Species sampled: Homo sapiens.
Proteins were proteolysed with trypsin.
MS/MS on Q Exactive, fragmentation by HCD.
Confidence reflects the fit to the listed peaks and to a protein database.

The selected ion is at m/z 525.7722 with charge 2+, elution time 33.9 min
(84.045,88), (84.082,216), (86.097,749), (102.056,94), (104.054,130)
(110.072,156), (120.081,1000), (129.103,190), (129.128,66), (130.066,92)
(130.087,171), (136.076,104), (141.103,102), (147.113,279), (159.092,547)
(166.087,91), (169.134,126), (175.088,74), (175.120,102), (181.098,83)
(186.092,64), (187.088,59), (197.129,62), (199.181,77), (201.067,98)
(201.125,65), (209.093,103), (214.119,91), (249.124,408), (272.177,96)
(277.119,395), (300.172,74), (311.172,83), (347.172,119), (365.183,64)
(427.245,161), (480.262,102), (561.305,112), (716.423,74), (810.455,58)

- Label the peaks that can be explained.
  E-H2O immonium 84.05, K-NH3 immonium 84.08, E immonium 102.06, F immonium 120.08, y1-H2O 129.10, y1-NH3 130.09, y1 147.11, W immonium 159.09, PV-CO internal 169.13, PV internal 197.13, VN internal 214.12, a2 249.12, b2 277.12, VNP internal 311.17, y2-H2O 347.17, y2 365.18, y4 561.31

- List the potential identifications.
  FEVNPVW(diox)K
Posterior probability: 0.90

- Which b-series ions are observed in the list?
  b2.

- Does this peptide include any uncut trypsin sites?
  No, none.